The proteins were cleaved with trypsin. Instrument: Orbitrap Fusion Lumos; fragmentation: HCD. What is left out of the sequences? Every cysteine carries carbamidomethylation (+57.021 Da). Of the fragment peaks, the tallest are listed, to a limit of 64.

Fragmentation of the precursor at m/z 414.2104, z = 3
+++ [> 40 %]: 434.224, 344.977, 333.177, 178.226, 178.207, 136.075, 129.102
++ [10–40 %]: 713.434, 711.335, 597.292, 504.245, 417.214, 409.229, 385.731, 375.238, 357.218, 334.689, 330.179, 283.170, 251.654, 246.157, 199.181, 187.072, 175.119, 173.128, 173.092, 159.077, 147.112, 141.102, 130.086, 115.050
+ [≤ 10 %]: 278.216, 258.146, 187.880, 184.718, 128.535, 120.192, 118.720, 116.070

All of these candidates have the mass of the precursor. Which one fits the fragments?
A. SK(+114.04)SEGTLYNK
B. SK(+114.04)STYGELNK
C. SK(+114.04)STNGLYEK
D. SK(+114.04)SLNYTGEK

Pick D, SK(+114.04)SLNYTGEK. The counts of b and y ions that match are 3 for A, 3 for B, 3 for C and 7 for D.

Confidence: confident
Peak assignments: 147.112 [y1] | 333.177 [y3] | 434.224 [y4] | 597.292 [y5] | 711.335 [y6] | 330.179 [b2] | 417.214 [b3] | 129.102 [y1-H2O] | 130.086 [y1-NH3] | 258.146 [y2-H2O] | 136.075 [imm(Y)]